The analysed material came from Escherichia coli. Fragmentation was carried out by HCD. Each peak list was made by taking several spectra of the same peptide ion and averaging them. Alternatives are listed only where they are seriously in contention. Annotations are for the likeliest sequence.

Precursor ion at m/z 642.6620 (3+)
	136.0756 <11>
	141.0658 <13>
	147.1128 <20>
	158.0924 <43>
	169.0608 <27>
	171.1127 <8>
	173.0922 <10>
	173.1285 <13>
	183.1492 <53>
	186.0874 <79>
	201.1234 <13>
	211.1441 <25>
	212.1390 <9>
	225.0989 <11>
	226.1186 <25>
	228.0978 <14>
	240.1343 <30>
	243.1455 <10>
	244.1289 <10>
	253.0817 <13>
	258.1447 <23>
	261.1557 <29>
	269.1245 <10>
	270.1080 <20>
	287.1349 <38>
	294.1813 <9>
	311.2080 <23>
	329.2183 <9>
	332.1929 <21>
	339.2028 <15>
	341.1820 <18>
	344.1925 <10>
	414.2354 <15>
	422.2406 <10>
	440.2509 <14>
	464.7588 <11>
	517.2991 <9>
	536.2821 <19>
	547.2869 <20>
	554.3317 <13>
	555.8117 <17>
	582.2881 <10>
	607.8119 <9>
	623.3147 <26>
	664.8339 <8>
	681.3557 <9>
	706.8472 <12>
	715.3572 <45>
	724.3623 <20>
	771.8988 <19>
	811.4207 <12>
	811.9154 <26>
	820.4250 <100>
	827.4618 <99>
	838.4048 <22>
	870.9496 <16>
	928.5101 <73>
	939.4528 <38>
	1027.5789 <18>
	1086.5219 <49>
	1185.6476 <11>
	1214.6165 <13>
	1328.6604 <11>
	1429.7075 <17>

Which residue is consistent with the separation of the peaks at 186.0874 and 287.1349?
The spacing of 101.0475 matches threonine (T), whose residue mass is 101.0477.

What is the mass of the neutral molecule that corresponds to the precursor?
Result 1924.964 Da; calc: (m/z − 1.00728) × 3.

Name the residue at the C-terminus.
Lysine, i.e. K.

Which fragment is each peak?
147.11 [y1], 261.16 [y2], 332.19 [y3], 240.13 [y4^2], 536.28 [y5], 623.31 [y6], 724.36 [y7], 838.40 [y8], 939.45 [y9], 1086.52 [y10], 1214.62 [y11], 607.81 [y11^2], 1328.66 [y12], 664.83 [y12^2], 1429.71 [y13], 715.36 [y13^2], 771.90 [y14^2], 820.43 [y15^2], 547.29 [y15^3], 870.95 [y16^2], 186.09 [b2], 287.13 [b3], 243.15 [y2-H2O], 244.13 [y2-NH3], 706.85 [y13-NH3^2], 811.42 [y15-H2O^2], 811.92 [y15-NH3^2], 169.06 [b2-NH3], 269.12 [b3-H2O], 270.11 [b3-NH3], 158.09 [a2], 173.09 [int AT], 183.15 [int PI-CO], 211.14 [int PI], 344.19 [int TNK], 554.33 [int PITNK]

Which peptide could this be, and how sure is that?
NATPITNKFTNTSGFANK
Probability: 0.99
Other candidates: none found